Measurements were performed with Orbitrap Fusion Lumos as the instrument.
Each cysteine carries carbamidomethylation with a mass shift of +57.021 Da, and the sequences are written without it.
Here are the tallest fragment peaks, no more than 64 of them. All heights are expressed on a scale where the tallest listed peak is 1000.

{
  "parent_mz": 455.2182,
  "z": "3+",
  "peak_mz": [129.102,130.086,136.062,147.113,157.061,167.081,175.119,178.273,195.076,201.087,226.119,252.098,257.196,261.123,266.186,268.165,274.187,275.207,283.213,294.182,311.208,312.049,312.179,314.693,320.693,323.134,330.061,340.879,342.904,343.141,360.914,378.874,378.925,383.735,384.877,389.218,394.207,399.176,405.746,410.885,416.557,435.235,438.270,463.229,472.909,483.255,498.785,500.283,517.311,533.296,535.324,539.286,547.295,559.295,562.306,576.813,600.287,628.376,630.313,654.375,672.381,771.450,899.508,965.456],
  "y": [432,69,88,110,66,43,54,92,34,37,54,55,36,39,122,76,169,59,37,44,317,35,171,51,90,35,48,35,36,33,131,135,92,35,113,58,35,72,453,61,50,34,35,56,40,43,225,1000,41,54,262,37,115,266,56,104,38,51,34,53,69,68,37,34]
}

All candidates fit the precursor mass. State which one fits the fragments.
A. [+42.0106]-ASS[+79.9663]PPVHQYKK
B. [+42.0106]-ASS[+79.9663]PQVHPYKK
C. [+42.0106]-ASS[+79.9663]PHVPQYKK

Option B: [+42.0106]-ASS[+79.9663]PQVHPYKK.

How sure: 98%
Fragment ions:
m/z 147.113: y1
m/z 275.207: y2
m/z 438.270: y3
m/z 535.324: y4
m/z 268.165: y4²⁺
m/z 672.381: y5
m/z 771.450: y6
m/z 899.508: y7
m/z 498.785: y8²⁺
m/z 201.087: b2
m/z 129.102: y1-H2O
m/z 130.086: y1-NH3
m/z 257.196: y2-H2O
m/z 517.311: y4-H2O
m/z 533.296: y9-H3PO4²⁺
m/z 576.813: y10-H3PO4²⁺